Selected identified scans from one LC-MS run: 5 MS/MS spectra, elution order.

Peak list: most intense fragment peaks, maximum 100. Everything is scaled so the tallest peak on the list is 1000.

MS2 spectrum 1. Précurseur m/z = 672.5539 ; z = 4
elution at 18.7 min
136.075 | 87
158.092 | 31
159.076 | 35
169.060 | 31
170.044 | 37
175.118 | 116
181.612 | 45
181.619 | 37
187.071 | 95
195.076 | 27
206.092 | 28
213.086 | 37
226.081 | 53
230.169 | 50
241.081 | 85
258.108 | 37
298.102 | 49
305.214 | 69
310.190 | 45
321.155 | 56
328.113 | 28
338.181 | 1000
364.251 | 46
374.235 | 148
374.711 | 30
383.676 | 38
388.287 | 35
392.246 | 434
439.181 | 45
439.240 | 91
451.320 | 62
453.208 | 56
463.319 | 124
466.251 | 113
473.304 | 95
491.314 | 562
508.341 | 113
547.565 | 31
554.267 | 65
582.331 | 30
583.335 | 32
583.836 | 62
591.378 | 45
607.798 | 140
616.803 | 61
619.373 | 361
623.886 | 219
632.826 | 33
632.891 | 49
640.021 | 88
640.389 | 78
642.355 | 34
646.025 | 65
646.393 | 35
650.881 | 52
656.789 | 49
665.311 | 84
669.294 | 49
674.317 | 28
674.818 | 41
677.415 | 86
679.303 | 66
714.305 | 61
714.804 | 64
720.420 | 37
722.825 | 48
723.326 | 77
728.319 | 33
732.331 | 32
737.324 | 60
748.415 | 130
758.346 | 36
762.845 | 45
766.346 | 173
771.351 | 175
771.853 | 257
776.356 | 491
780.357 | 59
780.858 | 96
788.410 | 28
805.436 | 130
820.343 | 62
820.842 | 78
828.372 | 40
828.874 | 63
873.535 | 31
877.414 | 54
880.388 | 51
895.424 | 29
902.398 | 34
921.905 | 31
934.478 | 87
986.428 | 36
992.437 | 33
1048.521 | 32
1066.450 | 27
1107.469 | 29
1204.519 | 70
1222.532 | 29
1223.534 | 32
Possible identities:
* [TMTpro]-SVQEGENPDDGVRGS[Phospho]PPEDYR, confident, 99%
Modified residues: a TMTpro tag on the N-terminus and phosphorylation on S15
Measured neutral mass: 2686.186 Da
Fragment ions:
m/z 136.08: imm. Y
m/z 158.09: y1-NH3
m/z 159.08: int(EG-CO)
m/z 169.06: int(EG-H2O)
m/z 175.12: y1
m/z 187.07: int(EG)
m/z 213.09: int(PD)
m/z 258.11: int(QE)
m/z 305.21: tag ion
m/z 321.16: y2-NH3
m/z 328.11: int(PDD)
m/z 338.18: y2
m/z 364.25: a1
m/z 392.25: b1
m/z 439.18: int(PPED)
m/z 453.21: y3
m/z 463.32: a2
m/z 473.30: b2-H2O
m/z 491.31: b2
m/z 591.38: a3
m/z 607.80: y11-H3PO4(2+)
m/z 619.37: b3
m/z 656.79: y11(2+)
m/z 665.31: y12-H3PO4(2+)
m/z 679.30: y5
m/z 714.31: y12(2+)
m/z 714.80: y12(2+) iso1
m/z 720.42: a4
m/z 722.83: y13-H3PO4(2+)
m/z 723.33: y13-H3PO4(2+) iso1
m/z 748.42: b4
m/z 758.35: y6-H2O
m/z 771.35: y14-H3PO4(2+)
m/z 771.85: y14-H3PO4(2+) iso1
m/z 776.36: y6
m/z 788.41: b5-NH3
m/z 805.44: b5
m/z 820.34: y14(2+)
m/z 820.84: y14(2+) iso1
m/z 828.37: y15-H3PO4(2+)
m/z 828.87: y15-H3PO4(2+) iso1
m/z 902.40: y8-H3PO4
m/z 934.48: b6
m/z 1048.52: b7

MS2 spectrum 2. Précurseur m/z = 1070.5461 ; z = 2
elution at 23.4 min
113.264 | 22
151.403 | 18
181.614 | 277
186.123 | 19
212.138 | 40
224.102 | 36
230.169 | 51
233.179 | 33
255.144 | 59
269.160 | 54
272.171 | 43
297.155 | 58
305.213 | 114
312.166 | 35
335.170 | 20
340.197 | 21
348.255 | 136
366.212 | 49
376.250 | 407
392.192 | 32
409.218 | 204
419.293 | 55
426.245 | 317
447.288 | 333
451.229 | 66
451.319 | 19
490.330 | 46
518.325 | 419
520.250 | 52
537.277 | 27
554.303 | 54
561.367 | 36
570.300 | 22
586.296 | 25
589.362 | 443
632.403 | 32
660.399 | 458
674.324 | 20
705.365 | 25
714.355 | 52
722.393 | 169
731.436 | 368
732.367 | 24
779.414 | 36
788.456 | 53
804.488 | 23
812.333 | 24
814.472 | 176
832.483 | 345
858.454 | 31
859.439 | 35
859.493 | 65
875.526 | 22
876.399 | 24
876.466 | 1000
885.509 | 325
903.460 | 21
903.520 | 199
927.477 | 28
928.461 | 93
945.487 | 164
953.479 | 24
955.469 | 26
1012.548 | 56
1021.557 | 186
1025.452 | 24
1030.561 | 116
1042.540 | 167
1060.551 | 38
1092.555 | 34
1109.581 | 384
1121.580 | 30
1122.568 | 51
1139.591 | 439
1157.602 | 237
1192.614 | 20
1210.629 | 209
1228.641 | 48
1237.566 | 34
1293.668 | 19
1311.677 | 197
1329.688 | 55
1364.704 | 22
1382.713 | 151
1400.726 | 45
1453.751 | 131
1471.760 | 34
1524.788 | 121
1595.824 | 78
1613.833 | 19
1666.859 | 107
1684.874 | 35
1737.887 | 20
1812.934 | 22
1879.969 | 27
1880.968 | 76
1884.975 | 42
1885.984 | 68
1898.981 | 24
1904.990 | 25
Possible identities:
* [TMTpro]-AAAAAATAPPS[Phospho]PGPAQPGPR, confident, 99%
Modified residues: a TMTpro tag on the N-terminus and phosphorylation on S11
Measured neutral mass: 2139.078 Da
Fragment ions:
m/z 255.14: y2-NH3
m/z 272.17: y2
m/z 297.16: int(PAQ)
m/z 305.21: tag ion
m/z 312.17: y3-NH3
m/z 348.26: a1
m/z 376.25: b1
m/z 409.22: y4-NH3
m/z 419.29: a2
m/z 426.25: y4
m/z 447.29: b2
m/z 451.23: int(PGPAQ)
m/z 490.33: a3
m/z 518.33: b3
m/z 537.28: y5-NH3
m/z 554.30: y5
m/z 561.37: a4
m/z 570.30: y12-H3PO4(2+)
m/z 589.36: b4
m/z 632.40: a5
m/z 660.40: b5
m/z 705.37: y7-NH3
m/z 722.39: y7
m/z 731.44: b6
m/z 779.41: y8
m/z 804.49: a7
m/z 814.47: b7-H2O
m/z 832.48: b7
m/z 859.44: y9-NH3
m/z 875.53: a8
m/z 876.47: y9
m/z 885.51: b8-H2O
m/z 903.52: b8
m/z 945.49: y10-H3PO4
m/z 1021.56: prec-H3PO4(2+)
m/z 1025.45: y10-H2O
m/z 1042.54: y11-H3PO4
m/z 1139.59: y12-H3PO4
m/z 1210.63: y13-H3PO4
m/z 1237.57: y12
m/z 1311.68: y14-H3PO4
m/z 1382.71: y15-H3PO4
m/z 1453.75: y16-H3PO4
m/z 1524.79: y17-H3PO4
m/z 1595.82: y18-H3PO4
m/z 1666.86: y19-H3PO4

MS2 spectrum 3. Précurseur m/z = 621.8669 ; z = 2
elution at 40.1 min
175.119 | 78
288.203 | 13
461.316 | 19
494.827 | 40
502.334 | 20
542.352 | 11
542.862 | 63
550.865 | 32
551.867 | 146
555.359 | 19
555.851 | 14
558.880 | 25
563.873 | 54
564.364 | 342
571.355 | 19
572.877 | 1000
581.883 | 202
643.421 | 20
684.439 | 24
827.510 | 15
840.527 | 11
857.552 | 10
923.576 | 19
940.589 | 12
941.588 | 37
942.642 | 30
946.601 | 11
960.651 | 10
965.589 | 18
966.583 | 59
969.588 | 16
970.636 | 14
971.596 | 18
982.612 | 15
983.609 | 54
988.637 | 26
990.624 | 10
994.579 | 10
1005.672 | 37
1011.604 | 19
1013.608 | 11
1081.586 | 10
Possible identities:
* [TMTpro]-RLS[Phospho]LTLR, confident, 98%
Modified residues: a TMTpro tag on the N-terminus and phosphorylation on S3
Measured neutral mass: 1241.719 Da
Fragment ions:
m/z 175.12: y1
m/z 288.20: y2
m/z 461.32: b1
m/z 502.33: y4
m/z 571.36: y5-H3PO4
m/z 572.88: prec-H3PO4(2+)
m/z 643.42: b3-H3PO4
m/z 684.44: y6-H3PO4
m/z 857.55: b5-H3PO4
m/z 970.64: b6-H3PO4

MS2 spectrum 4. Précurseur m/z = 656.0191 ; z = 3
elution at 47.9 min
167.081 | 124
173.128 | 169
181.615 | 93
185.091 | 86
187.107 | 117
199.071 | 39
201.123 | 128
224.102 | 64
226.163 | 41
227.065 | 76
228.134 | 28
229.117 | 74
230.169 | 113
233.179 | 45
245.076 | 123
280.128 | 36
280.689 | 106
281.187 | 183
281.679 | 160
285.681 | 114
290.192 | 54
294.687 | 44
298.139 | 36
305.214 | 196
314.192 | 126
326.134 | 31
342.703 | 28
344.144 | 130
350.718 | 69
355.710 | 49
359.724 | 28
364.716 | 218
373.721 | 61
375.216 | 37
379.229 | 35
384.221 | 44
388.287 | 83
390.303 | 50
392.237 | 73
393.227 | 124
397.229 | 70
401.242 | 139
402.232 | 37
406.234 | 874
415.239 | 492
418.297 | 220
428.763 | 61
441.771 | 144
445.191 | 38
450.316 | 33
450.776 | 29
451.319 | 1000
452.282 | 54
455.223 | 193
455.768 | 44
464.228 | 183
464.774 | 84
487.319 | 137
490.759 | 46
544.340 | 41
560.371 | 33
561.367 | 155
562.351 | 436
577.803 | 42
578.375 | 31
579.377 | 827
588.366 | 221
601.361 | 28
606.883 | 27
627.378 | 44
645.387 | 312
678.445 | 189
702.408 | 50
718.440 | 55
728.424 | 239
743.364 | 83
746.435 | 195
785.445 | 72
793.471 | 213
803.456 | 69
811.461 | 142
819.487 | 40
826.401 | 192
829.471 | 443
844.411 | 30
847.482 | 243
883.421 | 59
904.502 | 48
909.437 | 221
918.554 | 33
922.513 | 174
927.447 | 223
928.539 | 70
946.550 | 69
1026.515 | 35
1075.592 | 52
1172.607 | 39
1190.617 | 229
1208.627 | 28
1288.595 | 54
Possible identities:
* [TMTpro]-LS[Phospho]TGTTVEDVQK[TMTpro], probable, 90%
* [TMTpro]-LST[Phospho]GTTVEDVQK[TMTpro], unlikely, 10%
Positional isomers that this scan does not fully resolve.
Modified residues: a TMTpro tag on the N-terminus, phosphorylation on S2 and a TMTpro tag on K12
Measured neutral mass: 1965.035 Da
Fragment ions (first sequence):
m/z 173.13: int(TV-CO)
m/z 201.12: int(TV)
m/z 226.16: y1(2+)
m/z 227.07: int(ED-H2O)
m/z 228.13: int(VQ)
m/z 229.12: int(VE)
m/z 245.08: int(ED)
m/z 281.68: y2-NH3(2+)
m/z 290.19: y2(2+)
m/z 305.21: tag ion
m/z 326.13: int(VED-H2O)
m/z 344.14: int(VED)
m/z 390.30: a1
m/z 418.30: b1
m/z 445.19: int(TVED)
m/z 451.32: y1
m/z 487.32: b2-H3PO4
m/z 561.37: y2-H2O
m/z 562.35: y2-NH3
m/z 579.38: y2
m/z 588.37: b3-H3PO4
m/z 645.39: b4-H3PO4
m/z 678.45: y3
m/z 743.36: b4
m/z 746.44: b5-H3PO4
m/z 793.47: y4
m/z 826.40: b5-H2O
m/z 844.41: b5
m/z 847.48: b6-H3PO4
m/z 904.50: y5-H2O
m/z 922.51: y5
m/z 927.45: b6-H2O
m/z 946.55: b7-H3PO4
m/z 1026.52: b7-H2O
m/z 1075.59: b8-H3PO4
m/z 1190.62: b9-H3PO4
m/z 1288.60: b9

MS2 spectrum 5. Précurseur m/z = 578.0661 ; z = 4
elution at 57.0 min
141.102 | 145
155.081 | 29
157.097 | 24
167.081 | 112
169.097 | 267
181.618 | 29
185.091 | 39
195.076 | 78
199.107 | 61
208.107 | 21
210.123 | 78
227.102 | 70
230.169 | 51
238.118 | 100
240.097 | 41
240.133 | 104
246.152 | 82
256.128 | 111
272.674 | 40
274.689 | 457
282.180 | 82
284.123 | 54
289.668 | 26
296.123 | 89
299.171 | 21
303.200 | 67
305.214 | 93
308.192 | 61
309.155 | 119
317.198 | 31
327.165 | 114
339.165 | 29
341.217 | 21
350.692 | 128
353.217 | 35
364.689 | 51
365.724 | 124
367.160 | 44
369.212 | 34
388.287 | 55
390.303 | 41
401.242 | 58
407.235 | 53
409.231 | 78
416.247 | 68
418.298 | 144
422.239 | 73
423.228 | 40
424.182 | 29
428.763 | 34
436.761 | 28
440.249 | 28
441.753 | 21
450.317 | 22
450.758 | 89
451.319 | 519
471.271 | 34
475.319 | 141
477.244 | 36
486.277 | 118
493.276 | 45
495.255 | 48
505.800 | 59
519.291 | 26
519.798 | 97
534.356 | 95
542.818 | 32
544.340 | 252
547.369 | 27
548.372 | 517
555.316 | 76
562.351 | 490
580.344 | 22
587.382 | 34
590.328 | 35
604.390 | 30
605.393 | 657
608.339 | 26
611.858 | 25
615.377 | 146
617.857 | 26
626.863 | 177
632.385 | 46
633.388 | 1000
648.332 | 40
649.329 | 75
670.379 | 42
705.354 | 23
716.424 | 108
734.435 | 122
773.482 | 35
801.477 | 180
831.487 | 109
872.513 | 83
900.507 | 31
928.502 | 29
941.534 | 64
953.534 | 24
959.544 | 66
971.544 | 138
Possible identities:
* [TMTpro]-LGSAPAASPALAS[Phospho]PEGPK[TMTpro], confident, 98%
Modified residues: a TMTpro tag on the N-terminus, phosphorylation on S13 and a TMTpro tag on K18
Measured neutral mass: 2308.235 Da
Fragment ions:
m/z 141.10: int(AP-CO)
m/z 155.08: int(GP)
m/z 157.10: int(SP-CO)
m/z 167.08: int(SP-H2O)
m/z 169.10: int(AP)
m/z 185.09: int(SP)
m/z 199.11: int(PE-CO)
m/z 227.10: int(PE)
m/z 238.12: int(SAP-H2O)
m/z 240.13: int(APA)
m/z 256.13: int(SAP)
m/z 274.69: y2(2+)
m/z 282.18: int(PAL)
m/z 284.12: int(PEG)
m/z 303.20: y3(2+)
m/z 305.21: tag ion
m/z 327.17: int(SAPA)
m/z 353.22: int(PALA)
m/z 369.21: int(SPAL)
m/z 390.30: a1
m/z 416.25: y5(2+)
m/z 418.30: b1
m/z 450.76: y6-H3PO4(2+)
m/z 451.32: y1
m/z 475.32: b2
m/z 486.28: y7-H3PO4(2+)
m/z 495.26: int(PAASPA)
m/z 534.36: a3
m/z 542.82: y8-H3PO4(2+)
m/z 544.34: b3-H2O
m/z 548.37: y2
m/z 562.35: b3
m/z 587.38: y3-H2O
m/z 605.39: y3
m/z 615.38: b4-H2O
m/z 626.86: y10-H3PO4(2+)
m/z 633.39: b4
m/z 670.38: y11-H3PO4(2+)
m/z 716.42: y4-H2O
m/z 734.44: y4
m/z 773.48: a6
m/z 801.48: b6
m/z 831.49: y5
m/z 872.51: b7
m/z 900.51: y6-H3PO4
m/z 941.53: b8-H2O
m/z 959.54: b8
m/z 971.54: y7-H3PO4

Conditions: Species sampled: Homo sapiens. The study asks how inhibition of Aurora kinase B with barasertib changes protein phosphorylation in wild-type and Cdh1 mutant RPE1 cells. Conditions were multiplexed with TMT16 labelling, and phosphopeptides were enriched and analysed; both runs hold the pooled labelled mix. Proteolysis was carried out with trypsin. For these measurements the instrument was Orbitrap Eclipse and fragmentation was done by HCD.